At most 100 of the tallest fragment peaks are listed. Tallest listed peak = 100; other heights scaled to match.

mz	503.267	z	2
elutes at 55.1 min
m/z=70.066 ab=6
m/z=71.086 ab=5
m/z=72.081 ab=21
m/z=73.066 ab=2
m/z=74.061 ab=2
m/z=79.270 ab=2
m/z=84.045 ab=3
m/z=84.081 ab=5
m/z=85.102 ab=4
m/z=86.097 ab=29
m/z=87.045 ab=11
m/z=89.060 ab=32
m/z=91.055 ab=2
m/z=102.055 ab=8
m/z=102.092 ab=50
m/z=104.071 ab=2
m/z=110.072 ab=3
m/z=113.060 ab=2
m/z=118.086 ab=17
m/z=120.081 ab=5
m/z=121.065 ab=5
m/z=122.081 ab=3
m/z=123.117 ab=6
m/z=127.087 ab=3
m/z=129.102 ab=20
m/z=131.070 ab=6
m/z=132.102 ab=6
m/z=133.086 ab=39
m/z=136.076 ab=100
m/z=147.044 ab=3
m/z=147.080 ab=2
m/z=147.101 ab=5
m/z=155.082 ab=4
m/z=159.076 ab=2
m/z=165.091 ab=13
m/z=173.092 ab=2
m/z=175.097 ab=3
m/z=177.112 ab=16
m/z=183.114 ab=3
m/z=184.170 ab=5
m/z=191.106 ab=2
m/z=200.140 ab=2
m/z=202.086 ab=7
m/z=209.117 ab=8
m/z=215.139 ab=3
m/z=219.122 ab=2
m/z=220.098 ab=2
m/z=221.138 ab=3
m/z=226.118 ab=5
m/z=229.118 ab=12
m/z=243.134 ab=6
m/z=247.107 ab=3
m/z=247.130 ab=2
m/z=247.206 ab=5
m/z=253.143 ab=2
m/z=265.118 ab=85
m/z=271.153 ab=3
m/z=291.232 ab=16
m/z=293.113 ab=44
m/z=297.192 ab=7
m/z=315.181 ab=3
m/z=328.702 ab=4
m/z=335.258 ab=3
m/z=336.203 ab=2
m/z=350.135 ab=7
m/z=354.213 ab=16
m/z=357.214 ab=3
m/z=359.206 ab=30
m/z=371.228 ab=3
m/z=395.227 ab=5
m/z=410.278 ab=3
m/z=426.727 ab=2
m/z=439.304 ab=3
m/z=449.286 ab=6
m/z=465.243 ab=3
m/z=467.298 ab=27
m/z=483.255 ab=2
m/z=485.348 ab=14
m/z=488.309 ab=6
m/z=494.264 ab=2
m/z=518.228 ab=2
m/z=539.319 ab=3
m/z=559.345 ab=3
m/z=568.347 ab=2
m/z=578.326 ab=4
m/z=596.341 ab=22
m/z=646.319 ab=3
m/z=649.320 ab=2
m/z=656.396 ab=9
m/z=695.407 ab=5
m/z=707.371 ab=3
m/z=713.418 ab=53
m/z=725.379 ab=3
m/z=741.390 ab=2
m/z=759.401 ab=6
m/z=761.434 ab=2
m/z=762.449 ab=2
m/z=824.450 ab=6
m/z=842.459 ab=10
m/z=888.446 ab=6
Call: YEGPAKIEV [0.99]
Modified residues: none; Chemical formula: C46H72N10O15; Theoretical neutral mass: 1004.5179 Da; Backbone bonds with an ion: 8 of 8; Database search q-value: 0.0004; From protein: Nuclear factor NF-kappa-B p100 subunit (NFKB2, Q00653); Protein positions: 85-93; Taxon: Homo sapiens; Measured neutral mass: 1004.519 Da; Order not shown by the fragments: none
Peak annotations: imm Y = 136.076 | a2 = 265.118 | y7 = 713.418 | b2 = 293.113 | imm L/I = 86.097 | imm V = 72.081 | y1 = 118.086 | internal GPAK = 354.213 | y2-18 = 229.118 | y8 = 842.459 | y6 = 656.396 | imm E = 102.055 | b3 = 350.135 | internal PAK = 297.192 | b8 = 888.446 | imm P = 70.066 | b7 = 759.401 | internal IE = 243.134 | y4 = 488.309 | y8-18 = 824.450 | internal GPA = 226.118 | imm K-17 = 84.081 | y7-18 = 695.407 | y6^2+ = 328.702 | internal GP = 155.082 | internal IE-28 = 215.139 | y5 = 559.345 | imm E-18 = 84.045 | y7^2+ = 357.214 | internal PAKIE = 539.319 | internal PAKI = 410.278 | internal KIE = 371.228 | b6 = 646.319 | internal GP-28 = 127.087 | internal AK = 200.140 | b7-18 = 741.390 | parent-18^2+ = 494.264 | b5 = 518.228 | y2 = 247.130

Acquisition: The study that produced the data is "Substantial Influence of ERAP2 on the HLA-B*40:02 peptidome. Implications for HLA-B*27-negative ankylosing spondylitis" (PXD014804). Derived from Homo sapiens. Sample details: strain: HMy2.C1R transfected with HLA-B*40:02; material: B lymphoblastoid cells; extract: HLA class I-bound peptides (W6/32 immunoaffinity, acid elution). The peptides went into the measurement without being digested by a protease. The spectra come from Q Exactive, and fragmentation was by HCD.